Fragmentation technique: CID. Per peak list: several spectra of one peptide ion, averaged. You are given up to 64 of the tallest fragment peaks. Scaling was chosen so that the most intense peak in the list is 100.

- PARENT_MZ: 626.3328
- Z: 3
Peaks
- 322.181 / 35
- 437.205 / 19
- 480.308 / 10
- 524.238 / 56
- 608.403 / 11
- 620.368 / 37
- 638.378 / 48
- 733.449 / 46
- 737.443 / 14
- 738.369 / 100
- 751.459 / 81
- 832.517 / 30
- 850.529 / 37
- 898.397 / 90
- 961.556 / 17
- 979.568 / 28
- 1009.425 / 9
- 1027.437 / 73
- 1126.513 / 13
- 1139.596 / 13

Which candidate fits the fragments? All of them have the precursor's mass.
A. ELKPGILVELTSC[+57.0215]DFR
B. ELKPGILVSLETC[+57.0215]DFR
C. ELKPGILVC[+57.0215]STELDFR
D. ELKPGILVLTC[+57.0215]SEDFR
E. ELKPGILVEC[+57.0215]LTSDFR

Option E: ELKPGILVEC[+57.0215]LTSDFR.

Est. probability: 99%
Matched peaks: y2 (322.181), y3 (437.205), PGILV internal (480.308), y4 (524.238), b6-H2O (620.368), b6 (638.378), b7-H2O (733.449), y6 (738.369), b7 (751.459), b8-H2O (832.517), b8 (850.529), y7 (898.397), b9-H2O (961.556), b9 (979.568), y8-H2O (1009.425), y8 (1027.437), y9 (1126.513), b10 (1139.596)